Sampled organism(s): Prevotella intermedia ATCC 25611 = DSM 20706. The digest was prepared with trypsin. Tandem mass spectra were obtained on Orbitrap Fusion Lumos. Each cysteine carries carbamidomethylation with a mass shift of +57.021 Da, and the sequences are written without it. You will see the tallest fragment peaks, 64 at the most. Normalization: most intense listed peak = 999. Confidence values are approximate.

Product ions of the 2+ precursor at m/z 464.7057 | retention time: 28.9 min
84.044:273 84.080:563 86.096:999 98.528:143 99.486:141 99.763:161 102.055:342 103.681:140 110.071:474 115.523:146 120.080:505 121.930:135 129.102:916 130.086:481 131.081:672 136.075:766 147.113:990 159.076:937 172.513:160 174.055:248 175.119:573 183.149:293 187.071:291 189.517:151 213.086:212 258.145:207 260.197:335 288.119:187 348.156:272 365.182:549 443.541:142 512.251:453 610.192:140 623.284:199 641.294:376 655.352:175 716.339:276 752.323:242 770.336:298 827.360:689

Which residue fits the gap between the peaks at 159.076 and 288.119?
Difference 129.043, in line with glutamate (E) (residue mass 129.043).

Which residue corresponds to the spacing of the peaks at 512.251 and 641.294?
They sit 129.043 apart, and that matches glutamate (E) (residue mass 129.043).

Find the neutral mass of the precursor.
Neutral mass = 2 × (m/z − 1.00728) = 927.397 Da.

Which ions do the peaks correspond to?
E-H2O immonium (84.044), K-NH3 immonium (84.080), E immonium (102.055), F immonium (120.080), y1-H2O (129.102), y1-NH3 (130.086), a2 (131.081), y1 (147.113), b2 (159.076), internal GE (187.071), b3 (288.119), y2-NH3 (348.156), y2 (365.182), y3 (512.251), y4-H2O (623.284), y4 (641.294), y5-H2O (752.323), y5 (770.336), y6 (827.360)

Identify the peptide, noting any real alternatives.
TGEEFW(+31.99)K
P(correct): 90%
Lower-ranked matches: none found

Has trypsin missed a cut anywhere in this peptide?
None.